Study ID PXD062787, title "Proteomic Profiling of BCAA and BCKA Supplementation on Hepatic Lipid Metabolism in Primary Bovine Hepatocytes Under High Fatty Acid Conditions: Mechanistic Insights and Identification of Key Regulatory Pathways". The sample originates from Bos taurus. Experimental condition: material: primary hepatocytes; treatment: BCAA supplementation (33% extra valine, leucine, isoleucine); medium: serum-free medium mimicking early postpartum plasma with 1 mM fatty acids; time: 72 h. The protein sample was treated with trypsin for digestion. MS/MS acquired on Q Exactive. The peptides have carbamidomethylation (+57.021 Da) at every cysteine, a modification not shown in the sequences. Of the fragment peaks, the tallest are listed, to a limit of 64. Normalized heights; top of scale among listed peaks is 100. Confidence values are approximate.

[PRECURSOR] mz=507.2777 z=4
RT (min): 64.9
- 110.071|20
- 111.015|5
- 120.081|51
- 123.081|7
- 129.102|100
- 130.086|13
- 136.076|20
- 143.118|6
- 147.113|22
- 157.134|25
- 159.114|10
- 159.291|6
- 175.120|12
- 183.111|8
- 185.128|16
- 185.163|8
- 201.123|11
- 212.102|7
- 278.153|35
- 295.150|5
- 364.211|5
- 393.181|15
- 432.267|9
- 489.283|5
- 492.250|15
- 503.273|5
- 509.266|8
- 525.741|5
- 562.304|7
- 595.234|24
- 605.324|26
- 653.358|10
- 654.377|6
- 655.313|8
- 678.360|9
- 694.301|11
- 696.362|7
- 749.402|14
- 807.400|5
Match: IAIEHLDKISDSVLVDMK (0.90)
PTMs: none
Calculated monoisotopic mass: 2025.0816 Da
Error: +0.0 ppm
Explained intensity: 49%
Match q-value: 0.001
Protein: T-complex protein 1 subunit epsilon (CCT5, F1MWD3)
Taxon: Bos taurus
Neutral mass: 2025.082 Da
Stretches of unproven order: I1-A2, I3-V13
Fragment annotation:
- 110.071|20 H immonium
- 111.015|5 none
- 120.081|51 none
- 123.081|7 none
- 129.102|100 y1-H2O
- 130.086|13 y1-NH3
- 136.076|20 none
- 143.118|6 none
- 147.113|22 y1
- 157.134|25 a2
- 159.114|10 none
- 159.291|6 none
- 175.120|12 none
- 183.111|8 none
- 185.128|16 b2
- 185.163|8 none
- 201.123|11 none
- 212.102|7 none
- 278.153|35 y2
- 295.150|5 none
- 364.211|5 none
- 393.181|15 y3
- 432.267|9 none
- 489.283|5 none
- 492.250|15 y4
- 503.273|5 none
- 509.266|8 none
- 525.741|5 none
- 562.304|7 none
- 595.234|24 none
- 605.324|26 y5
- 653.358|10 none
- 654.377|6 none
- 655.313|8 none
- 678.360|9 none
- 694.301|11 none
- 696.362|7 none
- 749.402|14 none
- 807.400|5 none